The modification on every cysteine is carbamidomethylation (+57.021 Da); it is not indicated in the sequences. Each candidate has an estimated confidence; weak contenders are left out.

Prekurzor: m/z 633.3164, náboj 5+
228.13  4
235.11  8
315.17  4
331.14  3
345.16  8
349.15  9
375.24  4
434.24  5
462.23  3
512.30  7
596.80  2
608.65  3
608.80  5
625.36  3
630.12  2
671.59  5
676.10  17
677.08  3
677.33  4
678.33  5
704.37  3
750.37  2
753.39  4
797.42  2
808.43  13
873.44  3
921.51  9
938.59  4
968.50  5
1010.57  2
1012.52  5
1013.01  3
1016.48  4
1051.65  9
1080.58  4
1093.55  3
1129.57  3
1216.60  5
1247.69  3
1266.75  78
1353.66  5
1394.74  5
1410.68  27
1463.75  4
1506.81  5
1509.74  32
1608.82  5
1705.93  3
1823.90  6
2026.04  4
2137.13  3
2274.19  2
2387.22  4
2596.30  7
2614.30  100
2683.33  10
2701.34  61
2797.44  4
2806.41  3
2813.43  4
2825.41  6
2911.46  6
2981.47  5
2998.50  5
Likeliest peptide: FSNISPENHISLTNVVGHSLGCTWHSLR, probability 99%
PTMs: only the fixed ones; Formula: C138H212N42O42S; Theoretical neutral mass: 3161.5465 Da; Backbone bonds with an ion: 17 of 27; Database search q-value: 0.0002; Taxon: Homo sapiens; Precursor neutral mass: 3161.546 Da; Order not shown by the fragments: F1-S2, P6-N8, S11-L12, T13-N14, G21-W24, S26-R28
Fragment ions: 375.24 is y3 | 512.30 is y4 | 1016.48 is y8 | 1129.57 is y9 | 1216.60 is y10 | 608.80 is y10++ | 1353.66 is y11 | 677.33 is y11++ | 1410.68 is y12 | 1509.74 is y13 | 1608.82 is y14 | 1823.90 is y16 | 608.65 is y16+++ | 1012.52 is y18++ | 2137.13 is y19 | 2274.19 is y20 | 2614.30 is y23 | 2701.34 is y24 | 235.11 is b2 | 349.15 is b3 | 462.23 is b4 | 2596.30 is y23-H2O | 2683.33 is y24-H2O | 2797.44 is y25-NH3 | 2911.46 is y26-NH3 | 2998.50 is y27-NH3 | 331.14 is b3-H2O | 1093.55 is b21-H2O++ | 434.24 is a4 | 228.13 is internal-NI | 315.17 is internal-SNI | 678.33 is internal-PENHIS

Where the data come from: The sample derives from Homo sapiens. Enzyme: trypsin. The mass spectrometer used for acquisition was Orbitrap Exploris 480. Fragments with a clear isotope pattern were recalculated as singly charged ions.